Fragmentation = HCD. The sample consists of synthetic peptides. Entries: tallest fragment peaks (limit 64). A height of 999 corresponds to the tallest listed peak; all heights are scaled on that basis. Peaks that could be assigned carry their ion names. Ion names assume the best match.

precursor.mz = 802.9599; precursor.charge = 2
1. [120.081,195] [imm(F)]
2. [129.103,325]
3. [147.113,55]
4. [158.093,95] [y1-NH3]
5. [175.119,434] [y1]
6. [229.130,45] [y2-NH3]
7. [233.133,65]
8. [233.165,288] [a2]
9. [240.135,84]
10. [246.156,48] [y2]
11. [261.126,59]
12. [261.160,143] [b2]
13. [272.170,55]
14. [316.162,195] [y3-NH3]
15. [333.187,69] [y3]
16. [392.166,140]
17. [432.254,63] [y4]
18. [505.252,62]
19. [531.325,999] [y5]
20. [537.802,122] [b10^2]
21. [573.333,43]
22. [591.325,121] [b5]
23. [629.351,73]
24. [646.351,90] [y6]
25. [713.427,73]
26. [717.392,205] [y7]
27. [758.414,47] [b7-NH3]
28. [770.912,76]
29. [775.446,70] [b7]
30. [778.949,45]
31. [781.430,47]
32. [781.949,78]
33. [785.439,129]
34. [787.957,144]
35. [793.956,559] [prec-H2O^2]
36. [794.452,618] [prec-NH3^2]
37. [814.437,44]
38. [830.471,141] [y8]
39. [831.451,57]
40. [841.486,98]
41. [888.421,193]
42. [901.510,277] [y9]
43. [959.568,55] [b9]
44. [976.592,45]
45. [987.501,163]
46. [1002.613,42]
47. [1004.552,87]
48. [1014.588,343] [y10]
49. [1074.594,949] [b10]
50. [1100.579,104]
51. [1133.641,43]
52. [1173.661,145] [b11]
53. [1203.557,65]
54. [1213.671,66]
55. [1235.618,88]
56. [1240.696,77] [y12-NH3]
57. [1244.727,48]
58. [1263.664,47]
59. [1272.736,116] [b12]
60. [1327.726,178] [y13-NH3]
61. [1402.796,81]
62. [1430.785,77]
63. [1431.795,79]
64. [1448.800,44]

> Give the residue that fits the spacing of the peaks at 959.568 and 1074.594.
The two peaks differ by 115.026; this matches aspartate (D), residue mass 115.027.

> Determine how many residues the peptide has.
15 residues long.

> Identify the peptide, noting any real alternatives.
FLSSRLALADVVSAR [0.99]